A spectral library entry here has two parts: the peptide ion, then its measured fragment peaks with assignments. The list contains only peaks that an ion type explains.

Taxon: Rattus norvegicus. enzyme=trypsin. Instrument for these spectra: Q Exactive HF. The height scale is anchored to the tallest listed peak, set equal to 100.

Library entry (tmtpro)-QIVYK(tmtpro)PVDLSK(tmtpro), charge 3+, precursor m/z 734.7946
[
136.0756; 9% (immonium Y)
305.2145; 30% (tag ion)
433.2731; 34% (b1)
451.3199; 29% (y1)
538.3518; 19% (y2)
546.3571; 27% (b2)
645.4256; 35% (b3)
651.4363; 35% (y3)
766.4637; 24% (y4)
808.4845; 24% (b4)
962.5847; 100% (y6)
1212.7959; 14% (a5)
1240.7911; 68% (b5)
1394.8879; 10% (y7)
1436.9167; 11% (b7)
1551.9402; 43% (b8)
1557.9514; 21% (y8)
1657.0175; 14% (y9)
1770.0988; 14% (y10)
]
Estimated confidence: confident, 99%

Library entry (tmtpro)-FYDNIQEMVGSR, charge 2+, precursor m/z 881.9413
[
158.0923; 2% (y1-NH3)
175.1189; 6% (y1)
302.1459; 2% (y3-NH3)
305.2144; 4% (tag ion)
319.1724; 3% (y3)
418.2408; 2% (y4)
424.2879; 5% (a1)
452.2828; 9% (b1)
549.2815; 9% (y5)
615.3461; 3% (b2)
678.3238; 3% (y6)
730.3732; 10% (b3)
806.3824; 4% (y7)
844.4155; 12% (b4)
872.9359; 3% (precursor-H2O^2)
919.4660; 3% (y8)
957.5005; 9% (b5)
1016.4835; 4% (y9-NH3)
1033.5095; 39% (y9)
1085.5592; 4% (b6)
1148.5365; 7% (y10)
1214.6013; 9% (b7)
1311.6005; 14% (y11)
1345.6422; 3% (b8)
1762.8745; 100% (precursor)
]
Estimated confidence: confident, 99%

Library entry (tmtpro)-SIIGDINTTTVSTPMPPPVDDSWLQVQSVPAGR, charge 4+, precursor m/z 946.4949
[
159.0916; 16% (immonium W)
175.1189; 8% (y1)
383.2040; 7% (y4-NH3)
400.2304; 63% (y4)
499.2986; 9% (y5)
505.3307; 13% (b2)
506.2608; 8% (PPPVD internal)
586.3311; 20% (y6)
618.4157; 20% (b3)
621.2882; 11% (PPPVDD internal)
714.3894; 29% (y7)
790.4633; 59% (b5)
813.4578; 26% (y8)
903.5469; 52% (b6)
941.5164; 28% (y9)
1017.5904; 28% (b7)
1054.6014; 16% (y10)
1100.6270; 16% (b8-H2O)
1118.6383; 43% (b8)
1201.6752; 20% (b9-H2O)
1302.7231; 30% (b10-H2O)
1327.7126; 10% (y12)
1401.7920; 14% (b11-H2O)
1753.8881; 15% (y16)
1850.9396; 64% (y17)
1947.9929; 100% (y18)
]
Estimated confidence: confident, 99%